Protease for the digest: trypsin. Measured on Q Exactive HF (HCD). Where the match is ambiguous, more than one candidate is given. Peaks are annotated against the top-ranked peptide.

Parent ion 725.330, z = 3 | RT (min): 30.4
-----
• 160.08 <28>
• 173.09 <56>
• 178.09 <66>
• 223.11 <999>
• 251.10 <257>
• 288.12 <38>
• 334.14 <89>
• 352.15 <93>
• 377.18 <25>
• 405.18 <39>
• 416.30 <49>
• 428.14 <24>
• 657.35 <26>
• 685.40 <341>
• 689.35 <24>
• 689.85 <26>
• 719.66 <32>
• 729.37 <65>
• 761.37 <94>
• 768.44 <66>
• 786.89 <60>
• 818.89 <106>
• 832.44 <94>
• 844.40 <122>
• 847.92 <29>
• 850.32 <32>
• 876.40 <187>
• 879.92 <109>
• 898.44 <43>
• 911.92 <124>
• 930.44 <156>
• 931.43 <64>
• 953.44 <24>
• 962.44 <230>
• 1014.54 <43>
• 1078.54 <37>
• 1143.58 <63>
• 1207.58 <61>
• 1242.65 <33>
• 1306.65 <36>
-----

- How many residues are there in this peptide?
  Peptide length = 20 residues.

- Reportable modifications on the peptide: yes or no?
  Yes, report oxidation on M12 and oxidation on M14.

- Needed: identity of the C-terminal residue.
  Lysine [K].

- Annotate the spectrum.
  223.11 a2, 685.40 y6, 251.10 b2, 962.44 y18^2, 876.40 y16^2, 930.44 y18-CH4SO^2, 911.92 y17^2, 844.40 y16-CH4SO^2, 879.92 y17-CH4SO^2, 818.89 y15^2, 832.44 y7, 761.37 y14^2, 352.15 b3, 334.14 b3-H2O, 768.44 y7-CH4SO, 729.37 y14-CH4SO^2, 1143.58 y10-CH4SO, 1207.58 y10, 786.89 y15-CH4SO^2, 173.09 int(TA), 416.30 y3, 1014.54 y9-CH4SO, 405.18 b4-H2O, 288.12 int(TAD), 1078.54 y9, 1306.65 y11, 1242.65 y11-CH4SO, 719.66 prec-NH3^3, 850.32 b9-H2O, 657.35 y12-CH4SO^2, 689.85 y12^2 M+1, 953.44 y18-H2O^2, 689.35 y12^2

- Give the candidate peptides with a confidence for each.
  1. SYTADDGSAVEM[+15.9949]VM[+15.9949]PGDRIK	0.99

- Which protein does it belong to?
  Elongation factor Tu (tuf, P74227), residues 344 to 363.

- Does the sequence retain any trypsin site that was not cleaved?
  Yes, 1: after R18.